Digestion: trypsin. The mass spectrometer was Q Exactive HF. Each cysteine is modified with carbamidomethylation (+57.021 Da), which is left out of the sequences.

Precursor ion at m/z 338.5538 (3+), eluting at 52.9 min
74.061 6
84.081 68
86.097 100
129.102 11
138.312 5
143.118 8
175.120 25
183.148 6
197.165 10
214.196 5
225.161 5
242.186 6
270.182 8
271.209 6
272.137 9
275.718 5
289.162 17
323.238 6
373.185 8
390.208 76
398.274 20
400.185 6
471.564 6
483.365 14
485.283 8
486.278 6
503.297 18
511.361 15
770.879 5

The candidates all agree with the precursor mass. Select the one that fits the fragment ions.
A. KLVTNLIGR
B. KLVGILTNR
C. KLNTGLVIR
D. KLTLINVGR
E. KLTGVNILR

The peptide is KLVGILTNR (B). The counts of b and y ions that match are 2 for A, 7 for B, 2 for C, 2 for D and 2 for E.

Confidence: 0.99
Peak identities: 74.061 (immonium T), 84.081 (immonium K-NH3), 86.097 (immonium L/I), 175.120 (y1), 225.161 (b2-NH3), 242.186 (b2), 270.182 (int. LVG), 272.137 (y2-NH3), 289.162 (y2), 323.238 (b3-H2O), 373.185 (y3-NH3), 390.208 (y3), 398.274 (b4), 483.365 (a5), 485.283 (y4-H2O), 503.297 (y4), 511.361 (b5)